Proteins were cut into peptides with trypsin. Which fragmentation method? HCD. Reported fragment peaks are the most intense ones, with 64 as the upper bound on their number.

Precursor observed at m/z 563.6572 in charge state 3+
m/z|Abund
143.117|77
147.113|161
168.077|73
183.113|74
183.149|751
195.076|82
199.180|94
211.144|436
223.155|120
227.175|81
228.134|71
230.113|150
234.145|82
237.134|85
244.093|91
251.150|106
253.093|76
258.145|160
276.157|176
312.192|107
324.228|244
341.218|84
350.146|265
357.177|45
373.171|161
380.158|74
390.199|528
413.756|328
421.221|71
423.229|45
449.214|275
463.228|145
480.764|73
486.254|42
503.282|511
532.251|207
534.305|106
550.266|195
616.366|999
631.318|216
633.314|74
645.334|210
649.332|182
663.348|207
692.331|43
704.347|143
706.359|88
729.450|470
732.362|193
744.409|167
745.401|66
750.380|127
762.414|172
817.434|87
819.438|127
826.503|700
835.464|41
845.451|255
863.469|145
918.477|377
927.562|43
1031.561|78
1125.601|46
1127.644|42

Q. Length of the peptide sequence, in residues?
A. 15 residues in total.

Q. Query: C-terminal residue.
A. Residue: lysine (K).

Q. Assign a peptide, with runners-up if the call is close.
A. IPDHVTVTPIIINEK
Estimated confidence: 99%

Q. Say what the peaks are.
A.
ion	m/z
y_1	147.113
a_2	183.149
internal-II-CO	199.180
b_2	211.144
internal-II	227.175
internal-IN	228.134
internal-HV	237.134
internal-NE	244.093
internal-DH	253.093
y_2-H2O	258.145
y_2	276.157
internal-TPI	312.192
internal-PII	324.228
internal-IIN	341.218
internal-PDH	350.146
internal-INE	357.177
y_3-NH3	373.171
y_3	390.199
y_7 2+	413.756
b_8-H2O 2+	423.229
internal-PDHV	449.214
b_4	463.228
b_9 2+	480.764
y_4-NH3	486.254
y_4	503.282
internal-PDHVT	550.266
y_5	616.366
b_6-H2O	645.334
internal-PDHVTV	649.332
b_6	663.348
y_6	729.450
b_7-H2O	744.409
b_7	762.414
y_7	826.503
a_8	835.464
b_8-H2O	845.451
b_8	863.469

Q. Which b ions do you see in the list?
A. b2, b4, b6, b7, b8 and b9.

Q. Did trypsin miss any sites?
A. None were missed.

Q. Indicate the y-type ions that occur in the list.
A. y1, y2, y3, y4, y5, y6 and y7.

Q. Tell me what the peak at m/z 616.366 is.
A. The ion observed at m/z 616.366 is y_5. It represents the last 5 residues (IINEK), charge 1+.